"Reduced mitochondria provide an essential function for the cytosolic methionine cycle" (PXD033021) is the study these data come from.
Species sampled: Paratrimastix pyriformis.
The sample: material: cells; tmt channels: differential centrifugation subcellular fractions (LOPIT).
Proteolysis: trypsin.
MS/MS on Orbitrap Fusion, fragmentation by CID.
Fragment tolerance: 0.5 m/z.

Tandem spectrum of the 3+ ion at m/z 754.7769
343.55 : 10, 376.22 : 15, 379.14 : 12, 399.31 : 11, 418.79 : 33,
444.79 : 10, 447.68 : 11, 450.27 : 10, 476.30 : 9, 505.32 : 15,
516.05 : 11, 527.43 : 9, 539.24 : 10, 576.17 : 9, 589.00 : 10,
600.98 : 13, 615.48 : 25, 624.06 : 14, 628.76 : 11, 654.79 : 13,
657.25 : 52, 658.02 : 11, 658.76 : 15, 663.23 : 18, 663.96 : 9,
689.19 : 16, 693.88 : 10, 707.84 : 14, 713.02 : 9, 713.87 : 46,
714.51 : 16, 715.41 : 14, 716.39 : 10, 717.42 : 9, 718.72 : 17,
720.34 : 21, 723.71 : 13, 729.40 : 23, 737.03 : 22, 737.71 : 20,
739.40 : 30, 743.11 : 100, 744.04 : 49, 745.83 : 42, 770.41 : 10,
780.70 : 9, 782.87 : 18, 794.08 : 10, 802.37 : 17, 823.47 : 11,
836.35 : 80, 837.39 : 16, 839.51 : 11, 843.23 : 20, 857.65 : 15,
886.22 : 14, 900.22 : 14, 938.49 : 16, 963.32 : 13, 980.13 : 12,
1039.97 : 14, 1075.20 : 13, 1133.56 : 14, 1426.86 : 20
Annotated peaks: 836.35 (y5); 657.25 (b10++); 713.87 (b11++); 418.79 (y5++); 739.40 (y4); 1426.86 (b11); 837.39 (y5 M+1); 505.32 (y2); 376.22 (y1); 600.98 (b9++)
Plausible peptides:
1. [+229.1629]-LLQAFPVSDLLPYAEK[+229.1629] [near certain, 99%]
Modifications: a TMT 6/10/11-plex tag on the N-terminus and a TMT 6/10/11-plex tag on K16
Precursor error: +0.5 ppm
Matched intensity: 27%
Bonds covered: 6 of 15
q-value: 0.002
Protein match: DNA double-strand break repair Rad50 ATPase (PAPYR_5885, A0ABQ8UKV2)
Order taken from the database: L1-D9, Y13-A14